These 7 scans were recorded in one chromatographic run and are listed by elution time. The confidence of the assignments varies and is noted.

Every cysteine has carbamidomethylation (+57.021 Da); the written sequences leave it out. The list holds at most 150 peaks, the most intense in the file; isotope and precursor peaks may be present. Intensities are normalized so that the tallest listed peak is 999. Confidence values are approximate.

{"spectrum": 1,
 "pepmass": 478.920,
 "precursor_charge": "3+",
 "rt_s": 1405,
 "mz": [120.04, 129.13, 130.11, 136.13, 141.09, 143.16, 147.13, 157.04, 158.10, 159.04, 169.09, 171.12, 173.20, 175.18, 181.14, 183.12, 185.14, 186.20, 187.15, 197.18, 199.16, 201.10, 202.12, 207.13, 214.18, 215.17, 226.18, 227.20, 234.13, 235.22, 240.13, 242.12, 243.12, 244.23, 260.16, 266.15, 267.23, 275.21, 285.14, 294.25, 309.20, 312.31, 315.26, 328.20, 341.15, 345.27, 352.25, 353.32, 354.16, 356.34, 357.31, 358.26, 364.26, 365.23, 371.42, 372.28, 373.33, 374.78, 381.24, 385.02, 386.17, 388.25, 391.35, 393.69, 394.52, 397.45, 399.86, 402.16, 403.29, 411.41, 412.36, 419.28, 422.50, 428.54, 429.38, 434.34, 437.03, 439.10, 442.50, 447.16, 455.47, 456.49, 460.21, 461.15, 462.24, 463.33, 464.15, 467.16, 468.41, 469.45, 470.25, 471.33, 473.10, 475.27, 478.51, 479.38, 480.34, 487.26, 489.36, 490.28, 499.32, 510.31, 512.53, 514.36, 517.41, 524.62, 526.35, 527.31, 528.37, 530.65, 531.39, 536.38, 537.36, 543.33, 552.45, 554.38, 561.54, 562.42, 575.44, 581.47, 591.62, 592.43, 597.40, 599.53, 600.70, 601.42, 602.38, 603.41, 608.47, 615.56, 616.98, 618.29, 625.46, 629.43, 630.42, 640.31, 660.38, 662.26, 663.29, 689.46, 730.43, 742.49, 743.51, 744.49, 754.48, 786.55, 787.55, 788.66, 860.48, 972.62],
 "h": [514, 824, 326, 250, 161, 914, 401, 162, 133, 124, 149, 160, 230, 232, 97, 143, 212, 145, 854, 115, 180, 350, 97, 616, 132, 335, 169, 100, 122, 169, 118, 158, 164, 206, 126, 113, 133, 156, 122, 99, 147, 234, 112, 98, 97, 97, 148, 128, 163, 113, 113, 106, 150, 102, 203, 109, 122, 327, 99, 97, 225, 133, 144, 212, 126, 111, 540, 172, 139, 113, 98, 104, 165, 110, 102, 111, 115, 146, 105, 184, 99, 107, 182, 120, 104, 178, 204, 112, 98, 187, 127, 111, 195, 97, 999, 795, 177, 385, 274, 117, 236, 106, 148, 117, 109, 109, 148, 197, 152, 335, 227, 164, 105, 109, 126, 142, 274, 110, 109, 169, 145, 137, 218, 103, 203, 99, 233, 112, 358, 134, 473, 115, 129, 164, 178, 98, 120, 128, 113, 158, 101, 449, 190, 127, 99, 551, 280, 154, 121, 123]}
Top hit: SFEVDIEKPDKK [fairly confident]
Annotated peaks:
147.13	y1+
275.21	y2+
487.26	y4+
972.62	y8+
536.38	y9++
463.33	b4+
129.13	y1-H2O+
207.13	a2+
120.04	immonium F

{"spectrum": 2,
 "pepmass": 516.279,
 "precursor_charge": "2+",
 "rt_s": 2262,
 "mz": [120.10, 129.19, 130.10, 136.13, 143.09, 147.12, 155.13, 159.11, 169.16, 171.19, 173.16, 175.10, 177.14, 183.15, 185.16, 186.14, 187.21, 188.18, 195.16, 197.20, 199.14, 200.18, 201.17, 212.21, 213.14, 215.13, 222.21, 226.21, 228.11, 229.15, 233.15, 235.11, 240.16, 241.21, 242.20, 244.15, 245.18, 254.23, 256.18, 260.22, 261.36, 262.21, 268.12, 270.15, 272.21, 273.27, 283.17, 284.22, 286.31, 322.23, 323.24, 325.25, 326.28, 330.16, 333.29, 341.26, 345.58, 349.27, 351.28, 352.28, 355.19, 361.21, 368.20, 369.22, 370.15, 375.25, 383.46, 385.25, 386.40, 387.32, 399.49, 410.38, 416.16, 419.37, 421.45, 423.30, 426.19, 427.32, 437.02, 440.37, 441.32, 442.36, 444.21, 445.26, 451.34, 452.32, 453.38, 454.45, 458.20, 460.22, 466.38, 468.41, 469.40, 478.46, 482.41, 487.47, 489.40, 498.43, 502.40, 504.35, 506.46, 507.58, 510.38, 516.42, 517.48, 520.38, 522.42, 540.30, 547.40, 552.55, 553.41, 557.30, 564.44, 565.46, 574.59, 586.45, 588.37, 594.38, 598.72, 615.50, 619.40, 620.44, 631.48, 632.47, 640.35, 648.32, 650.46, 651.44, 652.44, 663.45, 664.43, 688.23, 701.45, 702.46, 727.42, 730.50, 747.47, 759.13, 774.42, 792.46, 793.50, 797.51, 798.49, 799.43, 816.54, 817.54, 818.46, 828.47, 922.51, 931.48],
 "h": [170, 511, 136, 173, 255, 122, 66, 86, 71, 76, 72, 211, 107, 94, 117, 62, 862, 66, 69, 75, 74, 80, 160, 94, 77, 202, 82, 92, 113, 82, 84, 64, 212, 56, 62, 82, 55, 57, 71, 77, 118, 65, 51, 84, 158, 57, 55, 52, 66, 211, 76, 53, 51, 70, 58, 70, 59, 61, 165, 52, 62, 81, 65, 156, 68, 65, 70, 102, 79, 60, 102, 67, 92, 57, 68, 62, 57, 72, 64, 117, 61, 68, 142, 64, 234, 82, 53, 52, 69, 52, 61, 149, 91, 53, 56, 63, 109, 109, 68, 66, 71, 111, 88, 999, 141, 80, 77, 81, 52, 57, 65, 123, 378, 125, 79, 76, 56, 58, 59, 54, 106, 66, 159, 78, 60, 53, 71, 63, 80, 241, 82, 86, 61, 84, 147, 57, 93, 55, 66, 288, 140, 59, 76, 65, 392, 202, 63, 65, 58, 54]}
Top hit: [Gln->pyro-Glu]-QKEVLEFR [fairly confident]
Annotated peaks:
175.10	y1+
322.23	y2+
451.34	y3+
564.44	y4+
663.45	y5+
792.46	y6+
240.16	b2+
369.22	b3+
774.42	y6-H2O+
222.21	b2-H2O+
351.28	b3-H2O+
212.21	a2+
341.26	a3+
553.41	a5+
507.58	p-H2O++
120.10	immonium F
452.32	y3+ M+1
565.46	y4+ M+1
664.43	y5+ M+1
793.50	y6+ M+1

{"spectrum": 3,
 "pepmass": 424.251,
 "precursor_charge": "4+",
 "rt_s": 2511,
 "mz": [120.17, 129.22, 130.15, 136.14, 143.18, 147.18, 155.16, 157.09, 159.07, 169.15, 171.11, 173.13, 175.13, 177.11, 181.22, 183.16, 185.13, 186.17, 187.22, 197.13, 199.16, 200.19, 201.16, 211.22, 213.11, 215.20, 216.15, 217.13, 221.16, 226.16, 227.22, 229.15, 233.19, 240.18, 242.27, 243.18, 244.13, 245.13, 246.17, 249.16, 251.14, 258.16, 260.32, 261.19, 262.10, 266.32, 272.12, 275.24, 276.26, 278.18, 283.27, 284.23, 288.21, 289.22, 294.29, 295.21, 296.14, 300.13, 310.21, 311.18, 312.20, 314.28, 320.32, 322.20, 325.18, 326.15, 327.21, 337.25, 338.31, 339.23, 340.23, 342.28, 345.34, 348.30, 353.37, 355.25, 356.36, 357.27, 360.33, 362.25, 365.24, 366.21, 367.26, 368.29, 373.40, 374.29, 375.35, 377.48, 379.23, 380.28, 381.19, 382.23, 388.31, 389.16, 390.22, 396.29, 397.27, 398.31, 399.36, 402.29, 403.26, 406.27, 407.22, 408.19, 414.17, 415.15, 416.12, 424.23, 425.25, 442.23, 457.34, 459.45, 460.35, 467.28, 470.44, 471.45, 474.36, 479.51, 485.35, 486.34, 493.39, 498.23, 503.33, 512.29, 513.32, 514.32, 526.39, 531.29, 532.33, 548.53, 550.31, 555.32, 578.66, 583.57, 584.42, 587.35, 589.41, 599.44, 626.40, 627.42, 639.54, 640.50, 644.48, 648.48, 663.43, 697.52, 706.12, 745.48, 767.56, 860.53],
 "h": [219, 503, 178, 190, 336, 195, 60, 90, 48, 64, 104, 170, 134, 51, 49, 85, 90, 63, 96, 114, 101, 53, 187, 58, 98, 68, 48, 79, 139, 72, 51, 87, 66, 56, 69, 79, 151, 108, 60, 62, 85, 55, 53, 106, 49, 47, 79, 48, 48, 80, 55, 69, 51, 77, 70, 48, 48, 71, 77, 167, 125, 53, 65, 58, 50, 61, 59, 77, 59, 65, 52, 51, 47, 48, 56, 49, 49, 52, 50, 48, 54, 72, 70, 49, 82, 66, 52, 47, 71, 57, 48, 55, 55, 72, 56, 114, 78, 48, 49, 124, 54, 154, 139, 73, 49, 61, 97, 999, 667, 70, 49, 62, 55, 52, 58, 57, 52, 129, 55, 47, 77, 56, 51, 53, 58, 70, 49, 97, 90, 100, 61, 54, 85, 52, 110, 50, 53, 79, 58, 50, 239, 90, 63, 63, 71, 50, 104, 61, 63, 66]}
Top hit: no peptide assigned

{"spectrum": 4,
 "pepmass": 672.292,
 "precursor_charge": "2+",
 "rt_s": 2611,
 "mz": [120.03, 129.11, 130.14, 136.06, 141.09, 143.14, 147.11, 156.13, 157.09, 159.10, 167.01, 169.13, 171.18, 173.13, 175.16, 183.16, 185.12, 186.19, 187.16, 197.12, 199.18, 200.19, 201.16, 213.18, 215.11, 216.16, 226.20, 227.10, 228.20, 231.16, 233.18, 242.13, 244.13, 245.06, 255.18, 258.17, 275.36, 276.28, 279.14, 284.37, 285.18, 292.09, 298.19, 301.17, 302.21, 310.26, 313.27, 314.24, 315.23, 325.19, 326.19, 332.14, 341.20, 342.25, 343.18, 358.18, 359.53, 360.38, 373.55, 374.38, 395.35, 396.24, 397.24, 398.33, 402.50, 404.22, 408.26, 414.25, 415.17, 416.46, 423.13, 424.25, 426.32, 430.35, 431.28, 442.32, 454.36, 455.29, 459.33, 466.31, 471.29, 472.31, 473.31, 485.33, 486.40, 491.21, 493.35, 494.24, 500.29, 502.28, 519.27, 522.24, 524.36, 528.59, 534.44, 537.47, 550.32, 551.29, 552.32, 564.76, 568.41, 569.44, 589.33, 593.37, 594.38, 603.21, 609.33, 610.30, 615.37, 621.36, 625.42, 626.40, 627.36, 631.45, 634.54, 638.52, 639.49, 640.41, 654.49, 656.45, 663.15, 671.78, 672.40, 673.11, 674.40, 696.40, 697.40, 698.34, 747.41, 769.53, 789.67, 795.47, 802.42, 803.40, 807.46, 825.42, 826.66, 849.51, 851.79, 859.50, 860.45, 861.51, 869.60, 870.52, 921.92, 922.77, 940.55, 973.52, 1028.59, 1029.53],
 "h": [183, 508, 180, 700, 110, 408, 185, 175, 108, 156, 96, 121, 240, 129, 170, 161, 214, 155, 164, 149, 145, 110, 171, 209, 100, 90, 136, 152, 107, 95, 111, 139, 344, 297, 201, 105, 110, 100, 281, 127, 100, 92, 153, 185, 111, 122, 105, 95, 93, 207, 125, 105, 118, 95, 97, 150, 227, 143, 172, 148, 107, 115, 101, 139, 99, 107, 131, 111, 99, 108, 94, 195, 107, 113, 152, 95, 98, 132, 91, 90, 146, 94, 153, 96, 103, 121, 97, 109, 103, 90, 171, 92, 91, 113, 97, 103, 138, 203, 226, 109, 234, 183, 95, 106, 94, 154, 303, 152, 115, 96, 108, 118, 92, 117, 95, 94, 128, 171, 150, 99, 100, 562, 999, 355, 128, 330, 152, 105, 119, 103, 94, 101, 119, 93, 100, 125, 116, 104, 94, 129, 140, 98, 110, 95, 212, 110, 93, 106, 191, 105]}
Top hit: unknown

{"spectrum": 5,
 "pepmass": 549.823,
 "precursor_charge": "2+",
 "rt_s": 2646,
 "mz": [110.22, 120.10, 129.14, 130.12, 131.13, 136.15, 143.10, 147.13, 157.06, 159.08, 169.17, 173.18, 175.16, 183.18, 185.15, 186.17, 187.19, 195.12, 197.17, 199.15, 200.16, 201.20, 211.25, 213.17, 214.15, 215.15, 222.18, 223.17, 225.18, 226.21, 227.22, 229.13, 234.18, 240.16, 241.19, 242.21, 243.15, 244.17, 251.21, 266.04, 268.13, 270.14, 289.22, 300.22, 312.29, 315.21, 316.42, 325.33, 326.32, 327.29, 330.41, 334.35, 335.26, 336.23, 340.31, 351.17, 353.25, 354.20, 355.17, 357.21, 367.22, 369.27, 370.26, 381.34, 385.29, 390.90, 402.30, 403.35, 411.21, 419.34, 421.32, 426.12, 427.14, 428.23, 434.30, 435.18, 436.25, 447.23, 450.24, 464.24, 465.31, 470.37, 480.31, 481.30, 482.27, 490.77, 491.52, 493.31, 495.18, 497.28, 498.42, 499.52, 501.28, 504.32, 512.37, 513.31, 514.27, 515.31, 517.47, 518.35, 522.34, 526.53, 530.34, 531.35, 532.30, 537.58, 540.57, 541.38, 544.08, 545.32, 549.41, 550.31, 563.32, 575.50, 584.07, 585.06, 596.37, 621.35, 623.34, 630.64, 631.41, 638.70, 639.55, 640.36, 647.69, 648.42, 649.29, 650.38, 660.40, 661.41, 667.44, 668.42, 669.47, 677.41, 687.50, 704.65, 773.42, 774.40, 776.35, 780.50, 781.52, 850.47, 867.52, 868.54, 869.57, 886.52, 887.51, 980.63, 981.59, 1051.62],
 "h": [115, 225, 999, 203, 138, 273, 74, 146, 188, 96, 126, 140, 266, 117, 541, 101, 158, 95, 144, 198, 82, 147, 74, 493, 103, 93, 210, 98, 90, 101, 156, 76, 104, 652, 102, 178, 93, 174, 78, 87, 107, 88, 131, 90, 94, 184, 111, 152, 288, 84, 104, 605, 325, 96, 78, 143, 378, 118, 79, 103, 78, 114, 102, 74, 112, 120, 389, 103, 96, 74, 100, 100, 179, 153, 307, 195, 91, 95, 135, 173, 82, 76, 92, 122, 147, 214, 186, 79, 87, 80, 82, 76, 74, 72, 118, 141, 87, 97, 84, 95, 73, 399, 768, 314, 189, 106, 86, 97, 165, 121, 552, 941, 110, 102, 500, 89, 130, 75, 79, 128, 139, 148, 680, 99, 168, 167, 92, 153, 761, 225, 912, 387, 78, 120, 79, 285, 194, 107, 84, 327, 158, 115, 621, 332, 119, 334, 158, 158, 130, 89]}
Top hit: IVLLPVDDSK [fairly confident]
Annotated peaks:
147.13	y1+
234.18	y2+
464.24	y4+
563.32	y5+
660.40	y6+
773.42	y7+
886.52	y8+
493.31	y9++
213.17	b2+
326.32	b3+
129.14	y1-H2O+
195.12	b2-H2O+
421.32	b4-H2O+
185.15	a2+
661.41	y6+ M+1
774.40	y7+ M+1
887.51	y8+ M+1

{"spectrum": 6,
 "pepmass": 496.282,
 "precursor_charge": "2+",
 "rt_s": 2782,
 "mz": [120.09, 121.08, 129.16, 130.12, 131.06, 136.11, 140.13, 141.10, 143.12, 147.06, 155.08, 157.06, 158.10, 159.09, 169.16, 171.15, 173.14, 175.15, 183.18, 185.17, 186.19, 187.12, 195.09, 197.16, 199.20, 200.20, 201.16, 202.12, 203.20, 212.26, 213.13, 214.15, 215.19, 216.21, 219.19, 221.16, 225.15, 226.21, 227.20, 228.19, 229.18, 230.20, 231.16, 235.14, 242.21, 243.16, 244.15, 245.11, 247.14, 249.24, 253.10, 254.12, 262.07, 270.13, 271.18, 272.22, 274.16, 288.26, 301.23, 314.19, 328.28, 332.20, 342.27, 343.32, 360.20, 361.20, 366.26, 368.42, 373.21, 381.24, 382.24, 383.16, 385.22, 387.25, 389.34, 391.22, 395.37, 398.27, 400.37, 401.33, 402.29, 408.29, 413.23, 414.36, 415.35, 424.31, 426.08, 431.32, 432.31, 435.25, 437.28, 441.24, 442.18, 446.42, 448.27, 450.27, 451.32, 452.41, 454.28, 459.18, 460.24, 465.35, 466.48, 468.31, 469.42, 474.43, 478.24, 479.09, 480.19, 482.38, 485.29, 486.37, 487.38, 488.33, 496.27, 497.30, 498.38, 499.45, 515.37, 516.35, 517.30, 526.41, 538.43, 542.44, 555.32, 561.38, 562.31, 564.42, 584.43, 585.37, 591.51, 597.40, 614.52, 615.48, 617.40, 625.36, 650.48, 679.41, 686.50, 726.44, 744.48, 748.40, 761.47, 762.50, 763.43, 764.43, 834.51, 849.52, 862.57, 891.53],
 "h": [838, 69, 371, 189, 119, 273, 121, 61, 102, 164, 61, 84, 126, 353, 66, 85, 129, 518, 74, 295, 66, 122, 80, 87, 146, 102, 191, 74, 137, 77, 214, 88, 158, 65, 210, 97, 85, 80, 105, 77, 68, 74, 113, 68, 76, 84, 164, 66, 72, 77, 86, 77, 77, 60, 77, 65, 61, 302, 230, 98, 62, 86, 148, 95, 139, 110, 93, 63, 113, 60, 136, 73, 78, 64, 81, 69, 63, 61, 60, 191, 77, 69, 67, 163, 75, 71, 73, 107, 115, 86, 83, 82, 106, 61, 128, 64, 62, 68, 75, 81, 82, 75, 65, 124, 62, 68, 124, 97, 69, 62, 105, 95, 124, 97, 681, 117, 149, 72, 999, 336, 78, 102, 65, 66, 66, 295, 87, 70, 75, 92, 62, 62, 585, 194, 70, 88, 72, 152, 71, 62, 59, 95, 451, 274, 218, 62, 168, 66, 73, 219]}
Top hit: ETFVNILR [confident]
Annotated peaks:
175.15	y1+
288.26	y2+
401.33	y3+
515.37	y4+
614.52	y5+
761.47	y6+
862.57	y7+
231.16	b2+
158.10	y1-NH3+
271.18	y2-NH3+
498.38	y4-NH3+
597.40	y5-NH3+
744.48	y6-NH3+
213.13	b2-H2O+
360.20	b3-H2O+
203.20	a2+
487.38	p-H2O++
120.09	immonium F
516.35	y4+ M+1
615.48	y5+ M+1
762.50	y6+ M+1

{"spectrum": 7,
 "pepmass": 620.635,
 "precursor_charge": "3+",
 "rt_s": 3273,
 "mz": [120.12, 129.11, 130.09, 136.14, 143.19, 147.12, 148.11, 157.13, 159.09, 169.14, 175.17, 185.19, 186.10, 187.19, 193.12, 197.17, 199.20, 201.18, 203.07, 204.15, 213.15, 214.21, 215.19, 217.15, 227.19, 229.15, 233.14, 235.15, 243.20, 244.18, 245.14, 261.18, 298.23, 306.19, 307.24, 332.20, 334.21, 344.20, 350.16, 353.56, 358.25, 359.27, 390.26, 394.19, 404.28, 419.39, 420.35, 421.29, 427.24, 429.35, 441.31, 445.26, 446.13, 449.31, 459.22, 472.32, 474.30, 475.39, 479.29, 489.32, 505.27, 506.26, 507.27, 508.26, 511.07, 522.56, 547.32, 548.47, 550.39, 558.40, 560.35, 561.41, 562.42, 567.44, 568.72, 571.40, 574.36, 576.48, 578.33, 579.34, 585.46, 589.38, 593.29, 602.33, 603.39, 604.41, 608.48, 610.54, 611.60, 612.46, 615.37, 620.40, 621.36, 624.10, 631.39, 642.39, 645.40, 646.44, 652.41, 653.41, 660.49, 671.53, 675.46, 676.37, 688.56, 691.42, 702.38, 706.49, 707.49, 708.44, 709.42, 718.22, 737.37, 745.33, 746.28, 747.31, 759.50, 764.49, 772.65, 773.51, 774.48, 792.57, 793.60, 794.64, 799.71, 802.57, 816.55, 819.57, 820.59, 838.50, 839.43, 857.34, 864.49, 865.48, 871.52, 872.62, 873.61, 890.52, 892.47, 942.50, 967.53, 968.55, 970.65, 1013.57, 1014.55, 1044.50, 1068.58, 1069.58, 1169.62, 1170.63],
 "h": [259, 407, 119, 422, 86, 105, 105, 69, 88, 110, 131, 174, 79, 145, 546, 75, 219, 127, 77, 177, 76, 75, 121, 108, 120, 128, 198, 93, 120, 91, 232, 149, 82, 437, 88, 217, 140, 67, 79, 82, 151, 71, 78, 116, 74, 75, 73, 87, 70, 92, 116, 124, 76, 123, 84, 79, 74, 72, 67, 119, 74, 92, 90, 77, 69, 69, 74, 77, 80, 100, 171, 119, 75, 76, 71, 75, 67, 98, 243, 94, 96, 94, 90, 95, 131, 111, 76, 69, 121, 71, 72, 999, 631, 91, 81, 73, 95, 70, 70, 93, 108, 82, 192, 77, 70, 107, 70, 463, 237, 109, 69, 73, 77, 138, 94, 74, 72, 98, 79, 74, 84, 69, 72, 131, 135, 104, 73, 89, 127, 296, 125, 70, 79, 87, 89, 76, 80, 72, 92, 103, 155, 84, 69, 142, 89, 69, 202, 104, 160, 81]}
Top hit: not identified

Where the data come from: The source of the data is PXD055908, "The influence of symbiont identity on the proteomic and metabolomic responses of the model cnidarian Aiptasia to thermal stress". Taxonomy: Exaiptasia diaphana. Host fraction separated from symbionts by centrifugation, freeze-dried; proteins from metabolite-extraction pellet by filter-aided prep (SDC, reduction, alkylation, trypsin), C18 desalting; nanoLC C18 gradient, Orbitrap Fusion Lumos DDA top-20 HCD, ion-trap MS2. Sample details: material: host tissue fraction (symbionts removed). The protease here was trypsin. Acquisition: HCD on Orbitrap Fusion Lumos. Low-resolution MS/MS; allow 0.5 m/z on fragment masses.